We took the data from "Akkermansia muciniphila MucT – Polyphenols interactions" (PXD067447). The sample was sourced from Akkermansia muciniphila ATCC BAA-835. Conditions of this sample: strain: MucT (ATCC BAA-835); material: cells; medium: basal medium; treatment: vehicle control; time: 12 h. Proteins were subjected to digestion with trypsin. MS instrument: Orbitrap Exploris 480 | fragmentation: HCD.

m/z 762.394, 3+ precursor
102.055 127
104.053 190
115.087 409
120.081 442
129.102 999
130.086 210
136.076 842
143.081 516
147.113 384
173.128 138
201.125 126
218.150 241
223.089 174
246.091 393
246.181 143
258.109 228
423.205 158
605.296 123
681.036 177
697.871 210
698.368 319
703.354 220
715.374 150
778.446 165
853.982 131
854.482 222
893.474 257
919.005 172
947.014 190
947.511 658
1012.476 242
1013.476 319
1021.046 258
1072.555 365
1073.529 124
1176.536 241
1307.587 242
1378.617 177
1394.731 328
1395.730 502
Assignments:
129.102	y1-H2O
136.076	Imm-Y
143.081	b2
1395.730	y12 isotope
120.081	Imm-F
115.087	a2
246.091	b3
147.113	y1
1394.731	y12
698.368	y12++ isotope
893.474	y8
258.109	internal GEA
854.482	y15++ isotope
130.086	y1-NH3
697.871	y12++
947.014	y17++
778.446	y7
246.181	y2
173.128	y3++
853.982	y15++
102.055	Imm-E
Top hit: AACFGEALKPEFKDYAAQVVK
Estimated confidence: 0.99
Mods: none
Elemental formula: C105H161N25O30S
Monoisotopic mass: 2284.1562 Da
From protein: Serine hydroxymethyltransferase (glyA, B2UM06)